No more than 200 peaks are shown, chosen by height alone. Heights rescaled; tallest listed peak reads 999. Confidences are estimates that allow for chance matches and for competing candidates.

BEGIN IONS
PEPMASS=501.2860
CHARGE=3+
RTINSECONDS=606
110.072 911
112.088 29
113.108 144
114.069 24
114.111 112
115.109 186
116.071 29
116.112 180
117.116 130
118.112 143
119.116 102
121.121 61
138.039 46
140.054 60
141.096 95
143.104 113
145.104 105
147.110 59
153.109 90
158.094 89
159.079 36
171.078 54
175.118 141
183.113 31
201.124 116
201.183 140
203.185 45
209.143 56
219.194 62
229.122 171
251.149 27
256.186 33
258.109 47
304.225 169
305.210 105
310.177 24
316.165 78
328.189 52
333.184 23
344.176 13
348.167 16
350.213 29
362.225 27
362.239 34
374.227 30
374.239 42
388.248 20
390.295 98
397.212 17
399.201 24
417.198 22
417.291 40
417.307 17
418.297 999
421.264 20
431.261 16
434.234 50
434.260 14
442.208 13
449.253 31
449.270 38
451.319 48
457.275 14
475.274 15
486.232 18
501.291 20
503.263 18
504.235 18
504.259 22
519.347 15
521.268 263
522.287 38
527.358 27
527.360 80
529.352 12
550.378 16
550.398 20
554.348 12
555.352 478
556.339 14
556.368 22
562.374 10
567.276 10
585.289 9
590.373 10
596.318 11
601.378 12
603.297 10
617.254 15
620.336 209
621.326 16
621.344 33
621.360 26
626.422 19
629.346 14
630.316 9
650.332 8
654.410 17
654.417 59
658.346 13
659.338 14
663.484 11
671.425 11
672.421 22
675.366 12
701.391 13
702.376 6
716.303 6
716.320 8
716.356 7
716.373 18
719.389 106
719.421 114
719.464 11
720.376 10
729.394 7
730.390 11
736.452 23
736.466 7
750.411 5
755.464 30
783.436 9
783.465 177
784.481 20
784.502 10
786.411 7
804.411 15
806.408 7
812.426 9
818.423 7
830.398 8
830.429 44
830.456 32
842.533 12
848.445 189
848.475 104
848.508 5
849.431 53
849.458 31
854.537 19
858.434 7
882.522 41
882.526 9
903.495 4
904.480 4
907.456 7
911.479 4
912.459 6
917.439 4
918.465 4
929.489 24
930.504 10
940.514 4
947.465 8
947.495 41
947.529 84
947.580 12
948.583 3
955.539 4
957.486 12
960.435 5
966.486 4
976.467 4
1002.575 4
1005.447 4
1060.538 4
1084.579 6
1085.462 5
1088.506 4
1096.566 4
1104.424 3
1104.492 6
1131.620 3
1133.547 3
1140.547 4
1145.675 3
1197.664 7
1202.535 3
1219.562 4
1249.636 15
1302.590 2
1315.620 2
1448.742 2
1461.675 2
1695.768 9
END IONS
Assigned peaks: 175.12 y1 +R; 333.18 y3 +SA; 434.23 y4 +T; 521.27 y5 +S; 620.34 y6 +V; 719.39 y7 +V; 848.45 y8 +E; 947.53 y9 +V; 1084.58 y10 +H; 418.30 b1 +(itraq8)-L; 555.35 b2 +H; 654.42 b3 +V; 783.47 b4 +E; 882.52 b5 +V; 158.09 y1-NH3; 316.17 y3-NH3; 503.26 y5-H2O; 504.24 y5-NH3; 603.30 y6-NH3; 701.39 y7-H2O; 702.38 y7-NH3; 830.43 y8-H2O; 929.49 y9-H2O; 930.50 y9-NH3; 390.30 a1; 527.36 a2; 626.42 a3; 755.46 a4; 854.54 a5; 501.29 p³⁺; 110.07 imm. H; 112.09 imm. R-NH3; 305.21 intact tag; 113.11 reporter ion; 114.11 reporter ion; 115.11 reporter ion; 116.11 reporter ion; 117.12 reporter ion; 118.11 reporter ion; 119.12 reporter ion; 121.12 reporter ion; 621.34 y6+i
Proposed sequence: (itraq8)-LHVEVVSTSAR (prob. 0.99)
Modifications: an iTRAQ 8-plex tag on the N-terminus; Chemical formula: C58[13C]7H112N19[15N]O20; Calculated mass: 1500.8567 Da; Bond coverage: 9 of 10; Protein match: Synaptotagmin (Ahy_A03g016421, A0A445E374); Location: 479-489; Species: Arachis hypogaea; Neutral mass: 1500.836 Da; Order not shown by the fragments: S9-A10

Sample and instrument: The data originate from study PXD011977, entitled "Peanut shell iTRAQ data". The specimen is from Arachis hypogaea. The sample: run type: fraction series; material: shell; extract: high-pH reversed-phase peptide fraction; itraq channels: mixed treatment conditions. Proteolysis was carried out with trypsin. The mass spectrometer used for acquisition was TripleTOF 5600.